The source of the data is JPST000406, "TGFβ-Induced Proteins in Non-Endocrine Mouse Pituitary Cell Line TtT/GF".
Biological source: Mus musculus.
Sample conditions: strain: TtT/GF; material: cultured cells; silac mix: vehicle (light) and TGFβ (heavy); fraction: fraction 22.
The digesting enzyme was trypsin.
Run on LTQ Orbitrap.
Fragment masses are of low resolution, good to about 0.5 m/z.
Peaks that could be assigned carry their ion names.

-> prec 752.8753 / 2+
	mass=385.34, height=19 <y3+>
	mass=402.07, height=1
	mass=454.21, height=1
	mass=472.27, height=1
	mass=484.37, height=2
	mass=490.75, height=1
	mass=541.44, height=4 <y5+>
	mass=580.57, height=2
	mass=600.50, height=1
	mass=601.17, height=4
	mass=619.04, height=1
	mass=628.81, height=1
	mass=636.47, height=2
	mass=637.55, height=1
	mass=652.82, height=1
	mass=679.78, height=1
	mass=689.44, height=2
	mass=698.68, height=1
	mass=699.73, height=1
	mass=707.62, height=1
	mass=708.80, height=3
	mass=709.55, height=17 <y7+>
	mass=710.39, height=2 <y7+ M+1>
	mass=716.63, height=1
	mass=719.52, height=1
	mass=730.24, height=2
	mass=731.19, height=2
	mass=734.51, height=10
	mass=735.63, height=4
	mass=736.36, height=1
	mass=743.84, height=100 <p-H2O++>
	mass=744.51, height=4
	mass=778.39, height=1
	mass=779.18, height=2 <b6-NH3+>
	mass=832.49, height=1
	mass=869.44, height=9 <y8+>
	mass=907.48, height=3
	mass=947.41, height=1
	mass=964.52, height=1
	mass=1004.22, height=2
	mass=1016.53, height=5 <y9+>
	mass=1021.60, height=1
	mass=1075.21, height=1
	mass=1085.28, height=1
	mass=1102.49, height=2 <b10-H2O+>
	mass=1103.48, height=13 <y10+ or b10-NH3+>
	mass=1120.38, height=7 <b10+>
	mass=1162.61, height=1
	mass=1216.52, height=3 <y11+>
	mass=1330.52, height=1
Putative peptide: QC(cam)LSFC(cam)PAGVPIR, probability 99%
Elemental formula: C65H105N19O18S2
Theoretical neutral mass: 1503.7326 Da
Precursor mass error: +2.3 ppm
Intensity explained: 72%
Cleavages seen: 6 of 12
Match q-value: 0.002
Taxon: Mus musculus
Precursor neutral mass: 1503.736 Da
Order taken from the database: Q1-C2, L3-S4, P7-A8, G9-V10, P11-R13